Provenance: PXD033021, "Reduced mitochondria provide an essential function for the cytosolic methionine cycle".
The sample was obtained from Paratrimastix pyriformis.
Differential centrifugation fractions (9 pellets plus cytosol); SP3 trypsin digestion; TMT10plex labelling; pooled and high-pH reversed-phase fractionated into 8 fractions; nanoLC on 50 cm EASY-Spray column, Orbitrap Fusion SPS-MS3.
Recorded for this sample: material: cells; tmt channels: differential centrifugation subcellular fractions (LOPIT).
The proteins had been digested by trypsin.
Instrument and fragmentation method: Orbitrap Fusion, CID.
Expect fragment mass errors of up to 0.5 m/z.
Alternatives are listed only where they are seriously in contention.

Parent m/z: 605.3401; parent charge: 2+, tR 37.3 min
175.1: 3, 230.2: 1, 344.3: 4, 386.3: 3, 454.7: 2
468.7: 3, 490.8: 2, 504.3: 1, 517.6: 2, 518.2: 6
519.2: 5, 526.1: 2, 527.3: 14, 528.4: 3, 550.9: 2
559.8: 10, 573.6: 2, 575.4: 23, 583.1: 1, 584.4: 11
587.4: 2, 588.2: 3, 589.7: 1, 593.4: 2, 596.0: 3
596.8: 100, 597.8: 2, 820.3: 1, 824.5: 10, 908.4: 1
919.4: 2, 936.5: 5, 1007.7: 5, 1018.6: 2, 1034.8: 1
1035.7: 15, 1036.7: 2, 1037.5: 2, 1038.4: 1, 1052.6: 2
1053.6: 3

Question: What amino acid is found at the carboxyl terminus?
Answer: Arginine, written R.

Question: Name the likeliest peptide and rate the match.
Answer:
#1 [TMT6plex]-RAC[Carbamidomethyl]YGVVR, 95%

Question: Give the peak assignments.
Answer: 175.1 -> y1, 386.3 -> b1, 575.4 -> y5-18, 593.4 -> y5, 596.8 -> precursor-18^2+, 824.5 -> y7, 919.4 -> b6-17, 936.5 -> b6, 1007.7 -> a7, 1018.6 -> b7-17, 1035.7 -> b7, 1036.7 -> b7 isotope

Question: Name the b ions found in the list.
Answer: b1, b6 and b7.

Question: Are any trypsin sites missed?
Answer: The count is 1, after R1.